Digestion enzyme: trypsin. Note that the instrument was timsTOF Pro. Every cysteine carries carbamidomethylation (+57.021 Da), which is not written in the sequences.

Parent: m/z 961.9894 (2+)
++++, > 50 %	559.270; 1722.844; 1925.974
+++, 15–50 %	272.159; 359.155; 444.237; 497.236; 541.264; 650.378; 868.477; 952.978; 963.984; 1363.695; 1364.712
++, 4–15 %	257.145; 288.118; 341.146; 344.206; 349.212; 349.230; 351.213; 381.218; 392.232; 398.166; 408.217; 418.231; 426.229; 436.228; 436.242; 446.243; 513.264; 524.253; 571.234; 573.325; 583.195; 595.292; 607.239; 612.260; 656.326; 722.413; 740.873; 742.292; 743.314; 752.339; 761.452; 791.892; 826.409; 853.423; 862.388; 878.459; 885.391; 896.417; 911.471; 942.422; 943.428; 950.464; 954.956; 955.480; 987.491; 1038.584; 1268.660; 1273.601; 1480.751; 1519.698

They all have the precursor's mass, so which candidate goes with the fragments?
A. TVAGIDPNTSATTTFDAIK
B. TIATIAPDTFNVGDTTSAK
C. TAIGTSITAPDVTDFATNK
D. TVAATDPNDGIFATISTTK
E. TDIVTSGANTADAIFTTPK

The peptide is TVAATDPNDGIFATISTTK (D).

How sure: 0.99
Peak identities: b3 272.159, int ATD 288.118, y3 349.212, int AATD 359.155, y4-H2O 418.231, b5-H2O 426.229, y4 436.242, b5 444.237, int PNDGI 497.236, b6-H2O 541.264, b6 559.270, y6 650.378, b7 656.326, y16^2 826.409, y17-NH3^2 853.423, y8 868.477, b9 885.391, y18^2 911.471, b10 942.422, b10 isotope 943.428, parent-H2O^2 952.978, y10 1038.584, b13 1273.601, y13 1364.712, y17 1722.844